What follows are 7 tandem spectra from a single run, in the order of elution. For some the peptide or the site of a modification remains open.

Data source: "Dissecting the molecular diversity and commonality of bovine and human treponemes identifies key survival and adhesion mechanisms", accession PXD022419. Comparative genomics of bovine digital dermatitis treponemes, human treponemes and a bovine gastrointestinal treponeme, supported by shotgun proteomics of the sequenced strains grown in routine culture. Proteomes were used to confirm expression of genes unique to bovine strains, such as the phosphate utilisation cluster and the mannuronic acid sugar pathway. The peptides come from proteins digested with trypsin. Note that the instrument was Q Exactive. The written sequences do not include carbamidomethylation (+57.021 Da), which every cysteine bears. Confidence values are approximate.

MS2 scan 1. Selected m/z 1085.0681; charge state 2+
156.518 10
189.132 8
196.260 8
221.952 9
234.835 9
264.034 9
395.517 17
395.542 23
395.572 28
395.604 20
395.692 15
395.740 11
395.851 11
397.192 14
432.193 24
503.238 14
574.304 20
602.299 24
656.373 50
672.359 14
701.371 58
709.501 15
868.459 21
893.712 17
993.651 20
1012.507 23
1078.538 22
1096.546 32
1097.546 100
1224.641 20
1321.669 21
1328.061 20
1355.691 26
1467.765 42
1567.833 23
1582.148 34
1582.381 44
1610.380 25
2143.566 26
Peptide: KGMDAVVIEKPMPDHTTAVK isolated at M+2 - very likely
Molecular formula: C94H159N25O29S2
Matched intensity: 42%
Source protein: Acetate kinase (ackA, A0A0B7H073)
Explained peaks: {"b4": 432.19, "b5": 503.24, "a6": 574.30, "b6": 602.30, "y6": 656.37, "b7": 701.37, "y8": 868.46, "y10-H2O": 1078.54, "y10": 1096.55, "y10 iso1": 1097.55, "y11": 1224.64}

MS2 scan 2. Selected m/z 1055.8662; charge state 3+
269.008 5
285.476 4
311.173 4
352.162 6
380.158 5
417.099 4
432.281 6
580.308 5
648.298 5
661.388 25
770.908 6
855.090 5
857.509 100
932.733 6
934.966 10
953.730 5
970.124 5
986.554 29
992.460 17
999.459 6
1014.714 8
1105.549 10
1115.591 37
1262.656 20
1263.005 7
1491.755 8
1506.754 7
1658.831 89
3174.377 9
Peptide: LKDGSM[+15.9949]GSVTIGGTVSPAGGNFEEPVTQATLK isolated at M+1 - very likely
Molecular formula: C135H222N36O49S
Matched intensity: 76%
Source protein: V-type ATP synthase alpha chain (atpA, A0A0B7GVM1)
Explained peaks: {"y4": 432.28, "b6": 648.30, "y6": 661.39, "y8": 857.51, "y9": 986.55, "b10": 992.46, "b11": 1105.55, "y10": 1115.59, "y11": 1262.66, "b16": 1506.75, "y16": 1658.83}

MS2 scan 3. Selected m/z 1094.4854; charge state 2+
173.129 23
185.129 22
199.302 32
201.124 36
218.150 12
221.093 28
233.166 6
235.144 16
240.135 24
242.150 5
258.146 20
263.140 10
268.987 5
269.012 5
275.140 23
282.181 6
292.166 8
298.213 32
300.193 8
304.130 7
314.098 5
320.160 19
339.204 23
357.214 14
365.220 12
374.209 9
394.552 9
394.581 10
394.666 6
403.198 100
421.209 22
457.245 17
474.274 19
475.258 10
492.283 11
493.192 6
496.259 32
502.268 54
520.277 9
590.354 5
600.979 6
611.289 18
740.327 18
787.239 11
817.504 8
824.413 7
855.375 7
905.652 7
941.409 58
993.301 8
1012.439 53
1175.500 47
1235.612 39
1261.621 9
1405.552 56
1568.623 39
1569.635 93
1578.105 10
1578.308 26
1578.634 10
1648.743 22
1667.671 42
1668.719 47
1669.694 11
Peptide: YGVTVVYDDYASNEDMFAK isolated at M+1 - near certain
Molecular formula: C98H139N21O34S
Matched intensity: 63%
Source protein: ABC transporter, solute-binding protein (FUT82_00675, A0A0B7GUI3)
Explained peaks: {"y2-NH3": 201.12, "y2": 218.15, "b2": 221.09, "int(VY-CO)": 235.14, "int(GVT-H2O)": 240.14, "int(GVT)": 258.15, "int(VY)": 263.14, "int(VTV-H2O)": 282.18, "a3": 292.17, "int(VTV)": 300.19, "b3": 320.16, "int(GVTV)": 357.21, "y3": 365.22, "b4-H2O": 403.20, "b4": 421.21, "a5": 492.28, "int(VYDD)": 493.19, "y4": 496.26, "b5-H2O": 502.27, "b5": 520.28, "y5": 611.29, "y6": 740.33, "y8": 941.41, "y9": 1012.44, "y10": 1175.50, "y12": 1405.55, "y13": 1568.62, "y13 iso1": 1569.64, "y14": 1667.67}

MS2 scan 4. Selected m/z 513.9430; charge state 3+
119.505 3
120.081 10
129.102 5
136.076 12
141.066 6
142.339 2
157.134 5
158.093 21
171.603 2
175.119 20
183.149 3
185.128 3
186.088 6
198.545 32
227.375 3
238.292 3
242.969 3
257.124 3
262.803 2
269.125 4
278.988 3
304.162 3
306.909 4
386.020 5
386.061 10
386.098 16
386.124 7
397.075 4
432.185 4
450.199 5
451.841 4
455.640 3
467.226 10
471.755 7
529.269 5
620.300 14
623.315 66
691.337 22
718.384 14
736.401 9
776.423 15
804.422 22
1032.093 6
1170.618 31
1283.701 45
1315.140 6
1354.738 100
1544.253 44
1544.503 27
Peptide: NAALLDALIGVYER + a sodium ion in place of a proton (+21.982 Da) (site open) - very likely
Source protein: Glucose-6-phosphate isomerase (pgi, A0A0B7H033)
Explained peaks: {"Y immonium": 136.08, "int(AL-CO)": 157.13, "a2": 158.09, "y1": 175.12, "int(AL)": 185.13, "b2": 186.09, "b3": 257.12, "y2": 304.16, "y3-NH3": 450.20, "y3": 467.23, "y9++": 529.27, "b6": 620.30, "y5": 623.32, "b7": 691.34, "y6-H2O": 718.38, "y6": 736.40, "b8": 804.42, "y10": 1170.62, "y11": 1283.70, "y12": 1354.74}

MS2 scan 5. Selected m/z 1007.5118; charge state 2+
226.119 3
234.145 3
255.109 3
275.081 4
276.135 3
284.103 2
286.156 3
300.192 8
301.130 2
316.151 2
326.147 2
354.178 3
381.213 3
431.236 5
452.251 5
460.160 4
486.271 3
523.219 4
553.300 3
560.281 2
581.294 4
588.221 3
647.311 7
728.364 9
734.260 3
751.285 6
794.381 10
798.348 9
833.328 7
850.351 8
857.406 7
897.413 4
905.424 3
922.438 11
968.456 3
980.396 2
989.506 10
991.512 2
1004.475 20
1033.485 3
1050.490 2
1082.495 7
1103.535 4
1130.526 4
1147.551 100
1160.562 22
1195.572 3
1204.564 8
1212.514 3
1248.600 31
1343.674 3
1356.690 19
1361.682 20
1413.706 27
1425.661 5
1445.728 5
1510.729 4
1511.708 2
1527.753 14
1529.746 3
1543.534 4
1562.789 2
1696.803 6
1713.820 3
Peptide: SIVWNGPVGVFEFEAFSK isolated at M+1 - likely / SVIWNGPVGVFEFEAFSK isolated at M+1 - long shot
The evidence is split between these peptides.
Explained peaks, assuming the first: {"y2": 234.15, "b3": 300.19, "y3": 381.21, "y4": 452.25, "b4": 486.27, "y5": 581.29, "y6": 728.36, "y7": 857.41, "y8": 1004.48, "y9": 1103.54, "y10": 1160.56, "y12": 1356.69, "y13": 1413.71, "y14-NH3": 1510.73, "y14": 1527.75, "y15-NH3": 1696.80, "y15": 1713.82}

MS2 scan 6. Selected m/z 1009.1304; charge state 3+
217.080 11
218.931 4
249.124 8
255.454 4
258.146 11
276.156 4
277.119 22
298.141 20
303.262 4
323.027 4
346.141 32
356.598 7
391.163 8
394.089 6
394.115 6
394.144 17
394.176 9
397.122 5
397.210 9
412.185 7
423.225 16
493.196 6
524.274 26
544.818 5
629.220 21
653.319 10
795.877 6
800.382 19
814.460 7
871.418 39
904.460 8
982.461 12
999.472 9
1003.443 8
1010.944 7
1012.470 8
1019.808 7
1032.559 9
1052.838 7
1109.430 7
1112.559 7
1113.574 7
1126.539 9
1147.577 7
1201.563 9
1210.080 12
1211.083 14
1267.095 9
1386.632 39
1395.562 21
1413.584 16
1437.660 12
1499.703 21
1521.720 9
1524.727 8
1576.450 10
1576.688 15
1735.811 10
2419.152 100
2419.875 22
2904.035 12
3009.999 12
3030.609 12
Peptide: DTFENPAEVESATLLNCLQAFETFEK and a sodium ion in place of a proton (+21.982 Da), position not fixed by the fragments - very likely
Source protein: Oligopeptidase F (pepF, A0A0B7GXV6)
Explained peaks: {"b2": 217.08, "int(TF)": 249.12, "y2-H2O": 258.15, "y2": 276.16, "int(FE)": 277.12, "int(PAE)": 298.14, "b3-H2O": 346.14, "int(FEN)": 391.16, "int(PAEV)": 397.21, "int(ENPA)": 412.19, "y3": 423.23, "b4": 493.20, "y4": 524.27, "y5": 653.32, "y6": 800.38, "y7": 871.42, "y8-NH3": 982.46, "y8": 999.47, "b9": 1003.44, "y9": 1112.56, "y21-NH3++": 1201.56, "y21++": 1210.08, "y22++": 1267.10, "y11": 1386.63, "b13-H2O": 1395.56, "b13": 1413.58, "y12": 1499.70, "b16-H2O": 1735.81, "y21": 2419.15}

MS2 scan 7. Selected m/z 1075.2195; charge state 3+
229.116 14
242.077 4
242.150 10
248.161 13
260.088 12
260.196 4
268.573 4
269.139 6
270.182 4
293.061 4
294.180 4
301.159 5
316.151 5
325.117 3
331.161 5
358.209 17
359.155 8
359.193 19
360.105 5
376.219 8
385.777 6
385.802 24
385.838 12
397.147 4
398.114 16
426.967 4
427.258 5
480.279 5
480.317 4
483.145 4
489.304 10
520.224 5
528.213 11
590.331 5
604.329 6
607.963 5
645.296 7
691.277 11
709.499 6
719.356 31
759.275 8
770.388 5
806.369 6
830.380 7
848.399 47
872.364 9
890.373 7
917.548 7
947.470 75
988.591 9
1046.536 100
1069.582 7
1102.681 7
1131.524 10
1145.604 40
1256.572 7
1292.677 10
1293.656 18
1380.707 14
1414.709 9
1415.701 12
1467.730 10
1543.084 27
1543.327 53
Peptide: GSDVTDSDIIQILGIVESSFVVVEDDIQTK isolated at M+2 - near certain
Molecular formula: C140H229N33O53
Matched intensity: 58%
Explained peaks: {"b3-H2O": 242.08, "int(IQ)": 242.15, "y2": 248.16, "b3": 260.09, "int(GIV)": 270.18, "int(DVT)": 316.15, "a4": 331.16, "y3-H2O": 358.21, "b4": 359.16, "y3-NH3": 359.19, "int(EDD)": 360.11, "y3": 376.22, "int(VVVE)": 427.26, "y4": 489.30, "y5": 604.33, "y6": 719.36, "b8-H2O": 759.28, "y7": 848.40, "b9-H2O": 872.36, "b9": 890.37, "y8": 947.47, "y9": 1046.54, "b11": 1131.52, "y10": 1145.60, "y11": 1292.68, "b14": 1414.71, "b14 iso1": 1415.70}